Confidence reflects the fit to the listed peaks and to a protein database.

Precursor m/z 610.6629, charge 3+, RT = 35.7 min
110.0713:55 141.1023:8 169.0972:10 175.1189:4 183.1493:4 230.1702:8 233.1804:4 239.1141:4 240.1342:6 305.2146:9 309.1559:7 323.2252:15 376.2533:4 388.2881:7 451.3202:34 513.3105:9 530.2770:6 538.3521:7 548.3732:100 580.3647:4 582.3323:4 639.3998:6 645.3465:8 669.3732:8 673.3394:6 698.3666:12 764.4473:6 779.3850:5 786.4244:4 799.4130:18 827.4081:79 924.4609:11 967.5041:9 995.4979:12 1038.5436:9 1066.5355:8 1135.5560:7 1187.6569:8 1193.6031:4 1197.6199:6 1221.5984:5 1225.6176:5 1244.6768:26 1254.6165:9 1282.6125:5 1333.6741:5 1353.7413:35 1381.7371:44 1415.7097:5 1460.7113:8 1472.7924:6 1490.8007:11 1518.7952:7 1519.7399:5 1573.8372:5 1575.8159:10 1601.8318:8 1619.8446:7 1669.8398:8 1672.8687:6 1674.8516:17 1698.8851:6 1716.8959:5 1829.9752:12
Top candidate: MLREPAEPAASEPK[TMTpro] (0.99)
Modified residues: a TMTpro tag on K14 | Molecular formula: C73[13C]7H133N19[15N]2O25S | Theoretical neutral mass: 1828.9678 Da | Precursor error: -0.5 ppm | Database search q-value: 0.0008 | Precursor neutral mass: 1828.967 Da | Order not fixed by the main ion series: M1-E4, P5-A6, S11-E12
Marked peaks:
- 451.3202: y1
- 548.3732: y2
- 764.4473: y4
- 530.2770: b4
- 698.3666: b6
- 827.4081: b7
- 924.4609: b8
- 995.4979: b9
- 1066.5355: b10
- 1282.6125: b12
- 1135.5560: b11-H2O
- 799.4130: a7
- 967.5041: a9
- 1038.5436: a10
- 1254.6165: a12
- 1829.9752: precursor
- 240.1342: int(PAA)
- 305.2146: whole tag

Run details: Taxonomy: Rattus norvegicus. Young adult (8 weeks) and aged (70 weeks) rats received ethanol or water by gavage every other day ten times, then were tested for spatial memory and behavioral flexibility. Hippocampal proteomes and phosphoproteomes were compared between ethanol- and water-treated rats within each age group using TMTpro multiplexing, with one plex per age group fractionated into many runs. Enzyme: trypsin. MS instrument: Q Exactive HF.